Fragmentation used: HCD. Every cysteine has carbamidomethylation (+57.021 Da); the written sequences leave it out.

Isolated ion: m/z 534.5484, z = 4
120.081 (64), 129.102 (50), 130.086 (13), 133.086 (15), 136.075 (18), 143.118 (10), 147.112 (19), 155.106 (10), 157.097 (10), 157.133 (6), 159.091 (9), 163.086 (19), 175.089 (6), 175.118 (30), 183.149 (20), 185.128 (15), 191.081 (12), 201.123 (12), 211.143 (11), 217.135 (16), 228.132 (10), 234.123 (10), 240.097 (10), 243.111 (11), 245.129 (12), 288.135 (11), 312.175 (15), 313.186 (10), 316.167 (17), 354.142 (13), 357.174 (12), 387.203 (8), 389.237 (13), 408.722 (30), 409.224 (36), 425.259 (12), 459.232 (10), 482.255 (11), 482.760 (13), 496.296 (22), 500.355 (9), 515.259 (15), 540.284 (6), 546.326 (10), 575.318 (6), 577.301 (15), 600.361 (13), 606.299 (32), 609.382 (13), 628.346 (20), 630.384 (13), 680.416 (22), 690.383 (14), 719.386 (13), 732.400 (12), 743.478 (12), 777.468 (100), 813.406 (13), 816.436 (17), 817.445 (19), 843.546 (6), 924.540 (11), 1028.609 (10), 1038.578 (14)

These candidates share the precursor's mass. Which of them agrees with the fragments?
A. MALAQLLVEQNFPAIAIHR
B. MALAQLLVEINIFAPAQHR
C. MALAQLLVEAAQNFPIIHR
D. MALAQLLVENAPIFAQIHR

Which one? A, MALAQLLVEQNFPAIAIHR. For the b and y ions, the match counts are 14 for A, 6 for B, 7 for C and 7 for D.

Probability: 98%
Peak identities: 175.12 [y1 +R], 312.18 [y2 +H], 425.26 [y3 +I], 496.30 [y4 +A], 609.38 [y5 +I], 680.42 [y6 +A], 777.47 [y7 +P], 389.24 [y7²⁺], 924.54 [y8 +F], 1038.58 [y9 +N], 316.17 [b3 +MAL], 387.20 [b4 +A], 515.26 [b5 +Q], 628.35 [b6 +L], 175.09 [a2], 313.19 [int LAQ], 357.17 [int VEQ], 120.08 [F immonium]